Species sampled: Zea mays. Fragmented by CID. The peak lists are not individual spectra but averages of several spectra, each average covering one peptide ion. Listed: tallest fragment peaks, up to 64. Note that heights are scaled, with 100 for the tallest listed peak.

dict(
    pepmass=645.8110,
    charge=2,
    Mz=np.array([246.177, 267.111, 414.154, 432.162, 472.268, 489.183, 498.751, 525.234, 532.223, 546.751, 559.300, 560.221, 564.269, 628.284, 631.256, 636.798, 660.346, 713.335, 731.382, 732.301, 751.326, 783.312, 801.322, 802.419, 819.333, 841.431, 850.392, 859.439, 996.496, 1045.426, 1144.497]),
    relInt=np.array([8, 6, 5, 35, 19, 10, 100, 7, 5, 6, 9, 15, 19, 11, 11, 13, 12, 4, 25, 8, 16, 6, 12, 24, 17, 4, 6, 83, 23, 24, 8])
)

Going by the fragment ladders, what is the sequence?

Taking the precursor at m/z 645.8110 with its charge of 2+, we get a neutral mass of 1289.607 Da.

Stepping through the y ions from the C-terminus, beginning from water plus a proton (19.018):
y2 246.177: +227.159 = a gap (could be K + V, in either order)
y4 472.268: +226.091 = a gap (could be E + P, in either order)
y5 559.300: +87.032 = S
y6 660.346: +101.046 = T
y7 731.382: +71.036 = A
y8 802.419: +71.037 = A
y9 859.439: +57.020 = G
y10 996.496: +137.057 = H
Last y ion to MH+: 294.12 = a gap (could be F + F, or F + M(+15.99), or M + Y, in either order)

Beginning at a proton (1.007), read the b ions from the N-terminus:
b 432.162: +431.155 = an unread stretch
b 489.183: +57.021 = G
b 560.221: +71.038 = A
b 631.256: +71.035 = A
b 732.301: +101.045 = T
b 819.333: +87.032 = S
b 1045.426: +226.093 = a gap (could be E + P, in either order)
b 1144.497: +99.071 = V
Interval from the last b ion to the full peptide (MH+ less H2O): 128.11 = K

Sequence with mass gaps: (294.12 Da)HGAATS(226.093 Da)VK.

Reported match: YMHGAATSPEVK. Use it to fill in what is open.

- YM: calculated 294.104, observed 294.12
- PE: calculated 226.095, observed 226.093
Calculated mass 1289.607 Da; observed 1289.607 Da.

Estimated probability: 99%
Labelled peaks:
y2: 246.177
a2: 267.111
b3-H2O: 414.154
b3: 432.162
y4: 472.268
b4: 489.183
y10++: 498.751
a5: 532.223
y5: 559.300
b5: 560.221
y11++: 564.269
b6: 631.256
precursor-H2O++: 636.798
y6: 660.346
y7: 731.382
b7: 732.301
b8-H2O: 801.322
y8: 802.419
b8: 819.333
y9-H2O: 841.431
y9: 859.439
y10: 996.496
b10: 1045.426
b11: 1144.497